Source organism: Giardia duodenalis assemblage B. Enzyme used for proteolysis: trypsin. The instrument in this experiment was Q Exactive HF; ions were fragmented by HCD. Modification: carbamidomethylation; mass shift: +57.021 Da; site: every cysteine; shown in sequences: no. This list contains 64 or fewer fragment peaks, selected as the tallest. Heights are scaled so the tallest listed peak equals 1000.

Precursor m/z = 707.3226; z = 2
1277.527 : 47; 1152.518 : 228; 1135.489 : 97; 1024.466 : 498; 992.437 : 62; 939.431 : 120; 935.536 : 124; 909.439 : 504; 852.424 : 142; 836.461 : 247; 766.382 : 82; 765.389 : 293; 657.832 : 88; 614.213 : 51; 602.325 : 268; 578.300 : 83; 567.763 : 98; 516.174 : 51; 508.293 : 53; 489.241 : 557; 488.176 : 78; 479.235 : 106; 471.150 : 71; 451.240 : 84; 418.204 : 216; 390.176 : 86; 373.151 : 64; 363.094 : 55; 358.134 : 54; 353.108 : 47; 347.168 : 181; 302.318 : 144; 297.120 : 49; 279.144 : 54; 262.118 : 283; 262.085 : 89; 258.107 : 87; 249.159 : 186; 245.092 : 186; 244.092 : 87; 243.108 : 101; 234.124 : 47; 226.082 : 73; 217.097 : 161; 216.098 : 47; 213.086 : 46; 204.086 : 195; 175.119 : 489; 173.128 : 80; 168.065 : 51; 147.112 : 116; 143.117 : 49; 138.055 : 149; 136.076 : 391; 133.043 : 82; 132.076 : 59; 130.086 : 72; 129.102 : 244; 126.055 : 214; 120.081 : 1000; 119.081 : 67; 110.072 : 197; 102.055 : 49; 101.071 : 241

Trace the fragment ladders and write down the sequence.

The 2+ precursor ion, m/z 707.3226, has neutral mass 1412.631 Da.

Stepping through the y ions from the C-terminus, beginning from water plus a proton (19.018):
y1 175.119: +156.101 = R
y3 347.168: +172.049 = a gap that fits D + G (order open)
y4 418.204: +71.036 = A
y5 489.241: +71.037 = A
y6 602.325: +113.084 = L/I
y7 765.389: +163.064 = Y
y8 852.424: +87.035 = S
y9 909.439: +57.015 = G
y10 1024.466: +115.027 = D
y11 1152.518: +128.052 = Q
Final y -> MH+: 261.12 = a gap that fits F + N (order open)

b-ion series, N-terminus onward, starting at 1.007 (a proton):
b2 262.118: +261.111 = a gap that fits F + N (order open)
b3 390.176: +128.058 = Q

Together the steps give (261.111 Da)QDGSYLAA(172.049 Da)R, with each open stretch written as its mass. I and L are not distinguished.

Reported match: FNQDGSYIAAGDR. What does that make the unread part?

FN weighs 261.111, for the gap of 261.111.
GD weighs 172.048, for the gap of 172.049.
Its calculated mass is 1412.632 Da, and the precursor gives 1412.631.

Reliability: 99%
Matched peaks:
  120.081 immonium F
  489.241 y_5+
  909.439 y_9+
  1024.466 y_10+
  175.119 y_1+
  136.076 immonium Y
  765.389 y_7+
  262.118 b_2+
  602.325 y_6+
  101.071 immonium Q
  1152.518 y_11+
  418.204 y_4+
  245.092 b_2-NH3+
  347.168 y_3+
  852.424 y_8+
  243.108 int(NQ)
  567.763 y_11-H2O++
  1135.489 y_11-NH3+
  244.092 int(QD)
  390.176 b_3+
  488.176 b_4-NH3+
  373.151 b_3-NH3+
  358.134 int(NQD)
  216.098 int(QD-CO)
  234.124 a_2+